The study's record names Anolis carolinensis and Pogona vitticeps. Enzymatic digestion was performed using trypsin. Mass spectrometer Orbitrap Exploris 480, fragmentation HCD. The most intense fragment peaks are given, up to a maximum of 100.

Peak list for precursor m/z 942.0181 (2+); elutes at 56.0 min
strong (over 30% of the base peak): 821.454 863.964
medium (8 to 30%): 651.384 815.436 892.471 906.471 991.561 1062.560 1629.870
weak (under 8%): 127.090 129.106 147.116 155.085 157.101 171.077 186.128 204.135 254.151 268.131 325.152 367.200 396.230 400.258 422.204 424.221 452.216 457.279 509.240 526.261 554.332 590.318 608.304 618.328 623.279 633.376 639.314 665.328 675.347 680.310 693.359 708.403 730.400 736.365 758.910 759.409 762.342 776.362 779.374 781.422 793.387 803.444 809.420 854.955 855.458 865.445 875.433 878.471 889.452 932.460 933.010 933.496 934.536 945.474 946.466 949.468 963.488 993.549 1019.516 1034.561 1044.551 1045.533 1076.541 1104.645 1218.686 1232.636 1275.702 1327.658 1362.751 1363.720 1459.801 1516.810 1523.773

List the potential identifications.
1. VGPP(+15.99)GPSGNIGLP(+15.99)GPPGPVGK, 90%

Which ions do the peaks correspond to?
y19^2+ at 863.964, y9 at 821.454, y7 at 651.384, y18 at 1629.870, y11 at 991.561, y20^2+ at 892.471, y18^2+ at 815.436, b12 at 1062.560, y6 at 554.332, y2 at 204.135, y16 at 1459.801, y4 at 400.258, internal GPP(+15.99) at 268.131, y8 at 708.403, y12 at 1104.645, y17 at 1516.810, b5 at 424.221, b12-NH3 at 1045.533, y14 at 1275.702, y10 at 934.536, y19-NH3^2+ at 855.458, b3 at 254.151, parent-NH3^2+ at 933.496, internal P(+15.99)GPPG at 422.204, y13 at 1218.686, y5 at 457.279, b4 at 367.200, b10-NH3 at 875.433, y19-H2O^2+ at 854.955, b14 at 1232.636, y17^2+ isotope at 759.409, internal GPP(+15.99)G at 325.152, b9-NH3 at 762.342, internal PP(+15.99)GPSG at 509.240, y16^2+ at 730.400, b11 at 949.468, internal P(+15.99)G at 171.077, y17^2+ at 758.910, b9 at 779.374, b11-NH3 at 932.460, internal PP(+15.99)GPS at 452.216, a12 at 1034.561, b7 at 608.304, b12-H2O at 1044.551, internal PSGNIG at 526.261, parent-H2O^2+ at 933.010, y15 at 1362.751, b8 at 665.328

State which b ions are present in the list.
b3, b4, b5, b7, b8, b9, b11, b12 and b14.

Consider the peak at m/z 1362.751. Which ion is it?
You are looking at y15 at m/z 1362.751, which corresponds to the last 15 residues (SGNIGLPGPPGPVGK), charge 1+.

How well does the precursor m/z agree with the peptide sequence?
Against the calculated m/z of 942.0047, the error is +14.2 ppm.

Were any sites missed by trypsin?
Count: 0.